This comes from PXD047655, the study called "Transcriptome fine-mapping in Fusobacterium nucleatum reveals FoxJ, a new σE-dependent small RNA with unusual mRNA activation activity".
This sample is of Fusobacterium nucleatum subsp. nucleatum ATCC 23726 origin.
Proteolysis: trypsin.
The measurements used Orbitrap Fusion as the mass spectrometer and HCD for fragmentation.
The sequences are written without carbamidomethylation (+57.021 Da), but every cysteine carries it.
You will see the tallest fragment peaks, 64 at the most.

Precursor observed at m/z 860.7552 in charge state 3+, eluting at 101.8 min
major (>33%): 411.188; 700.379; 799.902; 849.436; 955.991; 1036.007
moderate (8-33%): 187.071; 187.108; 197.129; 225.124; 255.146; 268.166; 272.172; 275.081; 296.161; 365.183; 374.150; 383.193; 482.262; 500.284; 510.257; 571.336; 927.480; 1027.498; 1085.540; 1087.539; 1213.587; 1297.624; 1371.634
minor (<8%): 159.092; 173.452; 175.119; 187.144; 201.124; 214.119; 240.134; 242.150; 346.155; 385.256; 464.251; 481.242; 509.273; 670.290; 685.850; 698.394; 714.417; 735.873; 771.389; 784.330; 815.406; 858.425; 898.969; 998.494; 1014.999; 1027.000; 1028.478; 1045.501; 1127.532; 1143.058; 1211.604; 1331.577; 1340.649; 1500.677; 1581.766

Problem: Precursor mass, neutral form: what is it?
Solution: Mass (neutral) 2579.244 Da, computed as (m/z − 1.00728) × 3.

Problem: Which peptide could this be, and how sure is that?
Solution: (-17.03)-QLADVCGGVVGATRPATEDEWIPR [firm, 99%]

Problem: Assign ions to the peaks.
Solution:
175.119 → y1
272.172 → y2
385.256 → y3
571.336 → y4
700.379 → y5
815.406 → y6
1045.501 → y8
1213.587 → y10
735.873 → y12++
771.389 → y13++
799.902 → y14++
849.436 → y15++
898.969 → y16++
927.480 → y17++
955.991 → y18++
1036.007 → y19++
1085.540 → y20++
1143.058 → y21++
225.124 → b2
296.161 → b3
411.188 → b4
510.257 → b5
670.290 → b6
784.330 → b8
255.146 → y2-NH3
1028.478 → y8-NH3
1581.766 → y14-NH3
1027.000 → y19-H2O++
197.129 → a2
268.166 → a3
383.193 → a4
482.262 → a5
187.071 → int. AD
214.119 → int. GGV
275.081 → int. CGG
374.150 → int. VCGG
159.092 → imm W
1027.498 → y19-H2O++ iso1

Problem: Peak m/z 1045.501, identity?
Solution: m/z: 1045.501 | Ion: y8 | Description: the last 8 residues (TEDEWIPR), charge 1+